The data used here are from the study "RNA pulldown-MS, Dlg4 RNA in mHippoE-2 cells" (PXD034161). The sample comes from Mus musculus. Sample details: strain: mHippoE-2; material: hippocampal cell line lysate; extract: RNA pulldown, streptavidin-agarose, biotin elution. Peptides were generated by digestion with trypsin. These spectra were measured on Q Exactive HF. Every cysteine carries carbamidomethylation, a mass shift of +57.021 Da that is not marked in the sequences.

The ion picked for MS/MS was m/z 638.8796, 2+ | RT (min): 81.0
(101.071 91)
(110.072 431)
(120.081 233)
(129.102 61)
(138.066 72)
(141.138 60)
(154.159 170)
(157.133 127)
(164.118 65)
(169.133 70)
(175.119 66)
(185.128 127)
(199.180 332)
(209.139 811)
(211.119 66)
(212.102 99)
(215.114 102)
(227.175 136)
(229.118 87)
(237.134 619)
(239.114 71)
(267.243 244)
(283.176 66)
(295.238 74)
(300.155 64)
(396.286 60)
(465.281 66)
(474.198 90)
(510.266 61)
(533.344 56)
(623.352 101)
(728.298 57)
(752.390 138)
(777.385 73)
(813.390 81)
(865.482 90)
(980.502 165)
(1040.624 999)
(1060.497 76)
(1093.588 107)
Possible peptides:
1) HVPAVWVLLSR	low, 60%
2) something else	low, 40%
Peak annotations:
imm. H: 110.072
y1: 175.119
int. LL-CO: 199.180
a2: 209.139
int. LL: 227.175
b2: 237.134
y9: 1040.624
Another precursor seems to contribute: LALDIEIATYR, 2+, precursor 639.36. Ions: b2 185.128, y4 510.266, y5 623.352, y6 752.390, y7 865.482, y8 980.502, y9 1093.588